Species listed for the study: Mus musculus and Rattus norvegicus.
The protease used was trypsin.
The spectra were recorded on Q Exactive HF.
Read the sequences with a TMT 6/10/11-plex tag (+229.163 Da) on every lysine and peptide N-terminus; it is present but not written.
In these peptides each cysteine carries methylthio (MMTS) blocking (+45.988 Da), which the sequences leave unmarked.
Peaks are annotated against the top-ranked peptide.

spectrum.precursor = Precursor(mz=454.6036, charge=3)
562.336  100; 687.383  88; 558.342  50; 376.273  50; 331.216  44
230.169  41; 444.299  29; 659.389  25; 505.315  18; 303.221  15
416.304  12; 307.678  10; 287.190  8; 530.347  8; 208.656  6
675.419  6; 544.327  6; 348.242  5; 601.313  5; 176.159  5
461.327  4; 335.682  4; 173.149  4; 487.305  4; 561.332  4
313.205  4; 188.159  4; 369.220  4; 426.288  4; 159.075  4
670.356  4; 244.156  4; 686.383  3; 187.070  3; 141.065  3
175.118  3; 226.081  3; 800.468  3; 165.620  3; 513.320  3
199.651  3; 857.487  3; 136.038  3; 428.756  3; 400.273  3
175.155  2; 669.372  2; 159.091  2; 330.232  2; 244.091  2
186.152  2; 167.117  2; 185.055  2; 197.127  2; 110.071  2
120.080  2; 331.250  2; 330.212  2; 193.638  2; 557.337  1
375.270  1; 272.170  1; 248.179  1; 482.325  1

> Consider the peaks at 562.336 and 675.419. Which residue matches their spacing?
The gap equals 113.083 and corresponds to leucine or isoleucine (L/I), which has a residue mass of 113.084.

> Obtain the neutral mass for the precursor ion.
A neutral mass of 1360.789 Da follows from (m/z − 1.00728) × 3.

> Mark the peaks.
376.273 y1, 505.315 y2, 562.336 y3, 675.419 y4, 331.216 b1, 444.299 b2, 558.342 b3, 687.383 b4, 800.468 b5, 857.487 b6, 487.305 y2-H2O, 244.156 y2-H2O++, 544.327 y3-H2O, 426.288 b2-H2O, 669.372 b4-H2O, 670.356 b4-NH3, 303.221 a1, 416.304 a2, 530.347 a3, 659.389 a4, 159.075 internal GE-CO, 187.070 internal GE, 226.081 internal NE-H2O, 244.091 internal NE, 230.169 intact tag

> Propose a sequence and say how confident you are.
1) TINELGEK 0.99

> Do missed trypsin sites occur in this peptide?
Zero missed sites.

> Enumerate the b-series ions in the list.
b1, b2, b3, b4, b5 and b6.